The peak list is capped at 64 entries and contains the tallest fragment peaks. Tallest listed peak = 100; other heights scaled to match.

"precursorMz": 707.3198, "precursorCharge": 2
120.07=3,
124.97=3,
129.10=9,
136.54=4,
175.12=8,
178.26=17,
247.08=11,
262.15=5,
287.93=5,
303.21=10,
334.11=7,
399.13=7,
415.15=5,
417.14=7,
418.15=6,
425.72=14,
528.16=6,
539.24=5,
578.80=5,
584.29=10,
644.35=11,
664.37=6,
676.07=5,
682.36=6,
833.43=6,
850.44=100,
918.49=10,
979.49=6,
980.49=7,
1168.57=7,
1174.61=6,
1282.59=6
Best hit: MDSTEPAYSEKR (prob. 99%)
Elemental formula: C58H92N16O23S
Error: +0.6 ppm
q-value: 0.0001
Observed mass: 1412.625 Da
Residues whose order the peaks leave open: P6-E10
Assigned peaks:
175.12 y1
247.08 b2
303.21 y2
334.11 b3
417.14 b4-H2O
425.72 y7++
584.29 y10++
850.44 y7
979.49 y8
1282.59 y11

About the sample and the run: The biological material was derived from Mus musculus. Recorded for this sample: material: brain; time: adult; extract: 80S ribosome (monosome) proteins. The digest was prepared with trypsin. Recorded with HCD fragmentation (instrument: Orbitrap Fusion Lumos).